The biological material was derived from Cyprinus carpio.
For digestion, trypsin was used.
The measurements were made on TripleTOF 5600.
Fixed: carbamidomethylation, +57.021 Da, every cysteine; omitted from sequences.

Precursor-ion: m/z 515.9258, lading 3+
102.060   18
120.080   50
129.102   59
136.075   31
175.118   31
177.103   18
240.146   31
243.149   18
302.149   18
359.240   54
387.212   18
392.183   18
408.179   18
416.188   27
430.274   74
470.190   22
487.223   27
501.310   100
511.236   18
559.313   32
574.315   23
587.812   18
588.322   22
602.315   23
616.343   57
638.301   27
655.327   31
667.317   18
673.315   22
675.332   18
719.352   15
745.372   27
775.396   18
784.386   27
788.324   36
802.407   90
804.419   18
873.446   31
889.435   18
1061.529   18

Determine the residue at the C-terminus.
Arginine, written R.

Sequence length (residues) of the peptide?
It contains 15 residues.

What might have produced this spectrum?
EKPGFNAGEDAAALR
How sure: high, 99%
Other candidates: n/a

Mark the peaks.
120.080 = immonium F | 175.118 = y1 | 302.149 = int PGF | 359.240 = y3 | 416.188 = int PGFN | 430.274 = y4 | 501.310 = y5 | 616.343 = y6 | 655.327 = b6-H2O | 745.372 = y7 | 784.386 = y8-H2O | 802.407 = y8 | 873.446 = y9